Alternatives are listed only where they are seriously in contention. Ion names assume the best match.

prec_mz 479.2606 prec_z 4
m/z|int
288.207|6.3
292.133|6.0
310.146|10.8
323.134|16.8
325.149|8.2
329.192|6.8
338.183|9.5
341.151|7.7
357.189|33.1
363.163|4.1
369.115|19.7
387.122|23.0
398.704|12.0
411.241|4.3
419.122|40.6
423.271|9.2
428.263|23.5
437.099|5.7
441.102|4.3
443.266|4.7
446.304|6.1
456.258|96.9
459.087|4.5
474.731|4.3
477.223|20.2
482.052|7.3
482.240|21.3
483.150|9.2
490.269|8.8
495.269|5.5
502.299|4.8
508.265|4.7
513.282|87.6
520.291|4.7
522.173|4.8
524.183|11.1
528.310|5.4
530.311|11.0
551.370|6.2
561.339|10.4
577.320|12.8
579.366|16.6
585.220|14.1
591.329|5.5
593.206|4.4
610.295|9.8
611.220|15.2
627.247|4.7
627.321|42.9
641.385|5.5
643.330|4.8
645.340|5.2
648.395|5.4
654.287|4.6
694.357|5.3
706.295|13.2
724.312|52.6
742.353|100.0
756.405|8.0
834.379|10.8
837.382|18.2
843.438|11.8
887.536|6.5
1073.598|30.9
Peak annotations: {"b7": 742.353, "b4": 456.258, "b5": 513.282, "b6": 627.321, "b3": 357.189, "y10": 1073.598, "a4": 428.263, "b6-NH3": 610.295, "a3": 329.192, "y8": 887.536, "y4": 446.304, "b5-H2O": 495.269, "b7-NH3^2+": 363.163}
Top candidate: AREVGNDVDAGERVKSVL
Estimated confidence: 0.90
Modifications: none | Molecular formula: C79H136N26O29 | Calculated monoisotopic mass: 1912.9967 Da | Precursor error: +8.7 ppm | Intensity explained: 45% | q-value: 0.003 | Protein match: Chondroitin sulfate proteoglycan 5 (Cadr_000020279, A0A5N4CZJ8) | Protein positions: 33-50 | Protein's organism: Camelus dromedarius | Precursor neutral mass: 1913.013 Da

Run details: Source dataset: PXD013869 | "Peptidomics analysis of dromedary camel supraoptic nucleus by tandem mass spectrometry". Sample source (organism): Camelus dromedarius. Recorded for this sample: run type: fraction series; material: supraoptic nucleus; setting: winter; extract: aqueous 2,5-dihydroxybenzoic acid extract, C18 HPLC fraction. No enzymatic digestion preceded the measurement of these peptides. Spectra were acquired on impact HD.